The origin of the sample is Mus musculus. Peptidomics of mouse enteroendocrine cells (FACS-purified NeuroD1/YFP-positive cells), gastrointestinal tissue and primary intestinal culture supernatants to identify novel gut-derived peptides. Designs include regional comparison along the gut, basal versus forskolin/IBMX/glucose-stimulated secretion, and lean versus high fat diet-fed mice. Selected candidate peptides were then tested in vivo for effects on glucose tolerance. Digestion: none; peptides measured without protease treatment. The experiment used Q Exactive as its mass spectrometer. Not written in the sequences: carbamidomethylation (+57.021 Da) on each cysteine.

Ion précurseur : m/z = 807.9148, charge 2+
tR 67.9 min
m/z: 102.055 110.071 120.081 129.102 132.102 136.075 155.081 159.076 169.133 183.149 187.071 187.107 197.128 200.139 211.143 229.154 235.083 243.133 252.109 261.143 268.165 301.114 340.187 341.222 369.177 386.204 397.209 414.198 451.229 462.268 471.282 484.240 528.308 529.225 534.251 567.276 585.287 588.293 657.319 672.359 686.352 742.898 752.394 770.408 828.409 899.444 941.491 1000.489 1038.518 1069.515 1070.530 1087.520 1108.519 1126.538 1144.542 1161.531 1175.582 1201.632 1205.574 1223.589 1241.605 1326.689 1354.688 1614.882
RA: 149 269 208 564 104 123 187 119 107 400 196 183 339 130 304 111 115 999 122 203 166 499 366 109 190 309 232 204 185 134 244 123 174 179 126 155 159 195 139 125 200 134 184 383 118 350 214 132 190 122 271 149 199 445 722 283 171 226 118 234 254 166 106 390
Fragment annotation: 102.06 (imm(E)); 132.10 (y1); 155.08 (int. GP); 159.08 (a2); 183.15 (int. PL-CO); 187.07 (b2); 211.14 (int. PL); 243.13 (y2-H2O); 261.14 (y2); 268.17 (int. GPL); 301.11 (b3); 340.19 (int. PLE); 386.20 (a4); 397.21 (int. GPLE); 414.20 (b4); 471.28 (y4); 528.31 (y5); 529.23 (b5); 657.32 (b6); 752.39 (b7-H2O); 770.41 (b7); 899.44 (b8); 1000.49 (b9); 1069.52 (b10-H2O); 1087.52 (b10); 1126.54 (b11-H2O); 1144.54 (b11); 1201.63 (y11); 1223.59 (b12-H2O); 1241.61 (b12); 1326.69 (a13); 1354.69 (b13)
Leading candidate: ADNIDKIETSGPLEL (99%)
PTMs: none
Chemical formula: C69H115N17O27
Monoisotopic mass: 1613.8148 Da
Precursor error: +0.1 ppm
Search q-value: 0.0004
Residues the ladder does not order: A1-D2